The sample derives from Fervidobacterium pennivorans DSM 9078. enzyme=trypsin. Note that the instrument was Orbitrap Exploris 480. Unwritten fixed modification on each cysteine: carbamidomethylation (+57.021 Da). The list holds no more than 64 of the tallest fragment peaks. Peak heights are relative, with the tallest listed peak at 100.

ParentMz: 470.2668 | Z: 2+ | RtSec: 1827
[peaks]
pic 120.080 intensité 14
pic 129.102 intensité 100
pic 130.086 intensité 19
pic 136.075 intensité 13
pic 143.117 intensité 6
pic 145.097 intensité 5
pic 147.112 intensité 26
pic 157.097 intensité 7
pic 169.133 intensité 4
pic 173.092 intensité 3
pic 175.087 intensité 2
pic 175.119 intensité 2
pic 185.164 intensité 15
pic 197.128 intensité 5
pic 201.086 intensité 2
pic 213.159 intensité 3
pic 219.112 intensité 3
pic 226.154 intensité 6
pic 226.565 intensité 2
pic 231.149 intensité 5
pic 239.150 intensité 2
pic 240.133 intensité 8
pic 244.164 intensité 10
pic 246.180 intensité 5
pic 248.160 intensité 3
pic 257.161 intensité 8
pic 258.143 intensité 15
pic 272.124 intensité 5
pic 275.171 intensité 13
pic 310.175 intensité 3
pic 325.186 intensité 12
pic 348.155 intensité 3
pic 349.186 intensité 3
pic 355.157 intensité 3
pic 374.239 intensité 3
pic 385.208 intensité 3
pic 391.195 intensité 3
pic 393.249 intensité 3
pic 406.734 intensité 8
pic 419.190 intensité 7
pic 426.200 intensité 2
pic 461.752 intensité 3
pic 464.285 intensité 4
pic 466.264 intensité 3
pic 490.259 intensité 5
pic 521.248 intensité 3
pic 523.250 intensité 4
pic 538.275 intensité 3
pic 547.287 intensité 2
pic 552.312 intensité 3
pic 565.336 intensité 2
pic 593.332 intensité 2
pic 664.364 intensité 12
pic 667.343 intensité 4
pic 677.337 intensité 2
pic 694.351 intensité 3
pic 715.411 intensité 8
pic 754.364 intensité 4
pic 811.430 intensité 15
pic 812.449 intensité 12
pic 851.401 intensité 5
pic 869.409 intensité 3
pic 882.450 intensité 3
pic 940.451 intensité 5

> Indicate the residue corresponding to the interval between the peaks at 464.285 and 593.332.
The residue matching the gap of 129.047 is glutamate (E), residue mass 129.043.

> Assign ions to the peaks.
| m/z | ion |
|---|---|
| 147.112 | y1+ |
| 246.180 | y2+ |
| 393.249 | y3+ |
| 464.285 | y4+ |
| 593.332 | y5+ |
| 664.364 | y6+ |
| 811.430 | y7+ |
| 547.287 | b5+ |
| 694.351 | b6+ |
| 129.102 | y1-H2O+ |
| 130.086 | y1-NH3+ |
| 461.752 | parent-NH3++ |
| 272.124 | AEA internal |
| 348.155 | FAE internal |
| 419.190 | FAEA internal |
| 120.080 | F immonium |

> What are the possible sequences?
KFAEAFVK
Conf.: near certain

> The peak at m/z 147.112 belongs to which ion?
The signal at m/z 147.112 is annotated y1+: the last residue (K), charge 1+.

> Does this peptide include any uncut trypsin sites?
Yes; the enzyme missed 1, after K1.